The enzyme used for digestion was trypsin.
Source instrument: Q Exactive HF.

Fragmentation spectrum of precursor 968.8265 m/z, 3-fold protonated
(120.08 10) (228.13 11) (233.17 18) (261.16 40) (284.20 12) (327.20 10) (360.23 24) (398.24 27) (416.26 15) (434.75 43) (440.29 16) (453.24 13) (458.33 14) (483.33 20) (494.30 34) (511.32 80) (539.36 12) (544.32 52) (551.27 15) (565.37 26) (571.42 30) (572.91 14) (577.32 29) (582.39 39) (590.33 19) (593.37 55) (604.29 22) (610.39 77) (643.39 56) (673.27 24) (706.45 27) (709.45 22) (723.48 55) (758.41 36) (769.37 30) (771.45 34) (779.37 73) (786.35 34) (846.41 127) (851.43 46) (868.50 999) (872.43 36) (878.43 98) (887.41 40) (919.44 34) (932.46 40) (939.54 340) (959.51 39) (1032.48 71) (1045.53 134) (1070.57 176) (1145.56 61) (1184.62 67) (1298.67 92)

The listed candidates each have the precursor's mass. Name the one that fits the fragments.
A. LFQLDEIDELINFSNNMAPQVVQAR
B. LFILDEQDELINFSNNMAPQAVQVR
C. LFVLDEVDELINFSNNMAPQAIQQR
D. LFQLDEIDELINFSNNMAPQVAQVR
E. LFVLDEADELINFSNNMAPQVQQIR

LFVLDEADELINFSNNMAPQVQQIR, choice E. How many b and y ions match? 3 for A, 3 for B, 3 for C, 3 for D and 14 for E.

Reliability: near certain, 99%
Ions assigned: immonium F 120.08 | internal-IN 228.13 | a2 233.17 | b2 261.16 | b3 360.23 | y3 416.26 | y7^2 434.75 | y4 544.32 | y5 643.39 | y6 771.45 | y7 868.50 | y8 939.54 | b9 1032.48 | y9 1070.57 | b10 1145.56 | y10 1184.62 | y11 1298.67